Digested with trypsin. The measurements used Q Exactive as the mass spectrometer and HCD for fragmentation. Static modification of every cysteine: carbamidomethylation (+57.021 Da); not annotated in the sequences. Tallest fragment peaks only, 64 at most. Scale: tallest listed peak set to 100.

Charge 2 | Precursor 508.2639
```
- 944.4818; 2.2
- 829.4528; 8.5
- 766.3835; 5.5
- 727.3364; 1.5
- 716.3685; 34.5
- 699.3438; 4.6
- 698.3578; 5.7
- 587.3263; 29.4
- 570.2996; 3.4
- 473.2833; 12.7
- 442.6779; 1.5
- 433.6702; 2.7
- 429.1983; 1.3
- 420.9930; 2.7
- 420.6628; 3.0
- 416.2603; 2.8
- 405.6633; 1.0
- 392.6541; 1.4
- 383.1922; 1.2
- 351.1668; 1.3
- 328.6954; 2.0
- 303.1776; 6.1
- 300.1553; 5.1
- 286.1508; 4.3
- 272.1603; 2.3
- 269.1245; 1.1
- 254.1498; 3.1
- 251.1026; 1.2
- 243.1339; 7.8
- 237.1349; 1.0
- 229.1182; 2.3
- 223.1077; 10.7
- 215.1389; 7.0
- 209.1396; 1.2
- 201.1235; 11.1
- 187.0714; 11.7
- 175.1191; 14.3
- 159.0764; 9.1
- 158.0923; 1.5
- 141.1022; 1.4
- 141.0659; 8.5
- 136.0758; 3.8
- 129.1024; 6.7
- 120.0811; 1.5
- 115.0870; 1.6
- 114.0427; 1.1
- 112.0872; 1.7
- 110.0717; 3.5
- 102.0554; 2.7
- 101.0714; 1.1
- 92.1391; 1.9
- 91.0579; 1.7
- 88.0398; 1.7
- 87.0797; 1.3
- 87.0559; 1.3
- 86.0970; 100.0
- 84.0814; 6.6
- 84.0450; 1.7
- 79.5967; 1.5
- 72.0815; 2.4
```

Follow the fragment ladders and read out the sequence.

The precursor appears at m/z 508.2639 with charge 2+; its neutral mass is 1014.513 Da.

y ions, from the C-terminus, starting at water plus a proton (19.018):
y1 175.1191: +156.1013 = R
y2 303.1776: +128.0585 = Q
y3 416.2603: +113.0827 = L/I
y4 473.2833: +57.0230 = G
y5 587.3263: +114.0430 = N
y6 716.3685: +129.0422 = E
y7 829.4528: +113.0843 = L/I
y8 944.4818: +115.0290 = D
From the last y ion to the intact peptide (MH+): 71.04 = A

b series | from N-terminus | start H+ (1.007):
b ion 187.0714: +186.0641 = a gap that fits W, or A + D, or E + G (order open)
b ion 300.1553: +113.0839 = L/I
b ion 429.1983: +129.0430 = E

ADIENGIQR matches; calculated mass 1014.509 Da. Caveat: nothing in these steps tells L from I.

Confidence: 99%
Peak assignments: 84.05 (imm. E-H2O), 86.10 (imm. L/I), 87.06 (imm. N), 88.04 (imm. D), 101.07 (imm. Q), 102.06 (imm. E), 112.09 (imm. R-NH3), 158.09 (y1-NH3), 159.08 (a2), 175.12 (y1), 187.07 (b2), 201.12 (int. DI-CO), 215.14 (int. IE-CO), 229.12 (int. DI), 243.13 (int. IE), 272.16 (a3), 286.15 (y2-NH3), 300.16 (b3), 303.18 (y2), 416.26 (y3), 429.20 (b4), 473.28 (y4), 570.30 (y5-NH3), 587.33 (y5), 698.36 (y6-H2O), 699.34 (y6-NH3), 716.37 (y6), 829.45 (y7), 944.48 (y8)